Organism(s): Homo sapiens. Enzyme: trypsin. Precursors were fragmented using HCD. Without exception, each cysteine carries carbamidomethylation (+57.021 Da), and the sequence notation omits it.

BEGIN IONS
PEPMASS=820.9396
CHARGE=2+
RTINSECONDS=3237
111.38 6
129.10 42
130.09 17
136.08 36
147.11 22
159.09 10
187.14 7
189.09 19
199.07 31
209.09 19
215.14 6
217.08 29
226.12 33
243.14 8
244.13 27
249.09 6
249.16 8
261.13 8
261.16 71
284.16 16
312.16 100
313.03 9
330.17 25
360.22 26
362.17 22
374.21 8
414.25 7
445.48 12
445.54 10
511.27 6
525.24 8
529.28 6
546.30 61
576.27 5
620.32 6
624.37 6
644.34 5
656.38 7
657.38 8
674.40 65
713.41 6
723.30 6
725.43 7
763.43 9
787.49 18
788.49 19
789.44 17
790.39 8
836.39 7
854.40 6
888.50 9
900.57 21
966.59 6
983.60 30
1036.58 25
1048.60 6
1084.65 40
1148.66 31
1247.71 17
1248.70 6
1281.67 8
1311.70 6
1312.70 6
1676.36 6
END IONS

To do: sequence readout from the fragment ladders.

The uncharged mass of the precursor at m/z 820.9396 (2+) is 1639.865 Da.

The y series is read from the C-terminus and starts from water plus a proton (19.018):
y1 147.11: +128.09 = K
y2 261.16: +114.05 = N
y3 360.22: +99.06 = V
y4 546.30: +186.08 = W
y5 674.40: +128.10 = K
y6 787.49: +113.09 = L/I
y7 900.57: +113.08 = L/I
y9 1148.66: +248.09 = a gap consistent with M(+15.99) + T
y10 1311.70: +163.04 = Y
From the final y ion to the full peptide (MH+): 329.17 = residues not identified by this step

b series, reading in from the N-terminus, initial value a proton (1.007):
b2 217.08: +216.07 = a gap consistent with D + T, or E + S
b3 330.17: +113.09 = L/I
b 854.40: +524.23 = residues not identified by this step
b 1281.67: +427.27 = residues not identified by this step
Going from the last b ion to the whole peptide (MH+ minus water): 341.19 = residues not identified by this step

These steps get as far as (216.07 Da)LY(248.09 Da)LLKWVNK, leaving the gaps open. L stands for leucine or isoleucine, which have the same mass.

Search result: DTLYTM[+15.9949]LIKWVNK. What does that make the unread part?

216.07 = DT (calculated 216.075)
248.09 = TM[+15.9949] (calculated 248.083)
Calculated mass 1639.864 Da; observed 1639.865 Da.

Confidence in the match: 99%
What each peak is: 147.11 is y(1)+ | 261.16 is y(2)+ | 360.22 is y(3)+ | 546.30 is y(4)+ | 674.40 is y(5)+ | 787.49 is y(6)+ | 900.57 is y(7)+ | 1148.66 is y(9)+ | 1311.70 is y(10)+ | 763.43 is y(12)++ | 217.08 is b(2)+ | 330.17 is b(3)+ | 854.40 is b(7)+ | 1281.67 is b(10)+ | 129.10 is y(1)-H2O+ | 130.09 is y(1)-NH3+ | 243.14 is y(2)-H2O+ | 244.13 is y(2)-NH3+ | 529.28 is y(4)-NH3+ | 983.60 is y(8)-CH4SO+ | 1084.65 is y(9)-CH4SO+ | 1247.71 is y(10)-CH4SO+ | 199.07 is b(2)-H2O+ | 312.16 is b(3)-H2O+ | 576.27 is b(5)-H2O+ | 723.30 is b(6)-H2O+ | 836.39 is b(7)-H2O+ | 189.09 is a(2)+ | 187.14 is int(TL-CO) | 215.14 is int(TL) | 249.09 is int(TM[+15.9949]) | 362.17 is int(TM[+15.9949]L) | 374.21 is int(M[+15.9949]LI) | 414.25 is int(KWV) | 136.08 is Y immonium | 159.09 is W immonium | 1312.70 is y(10)+ isotope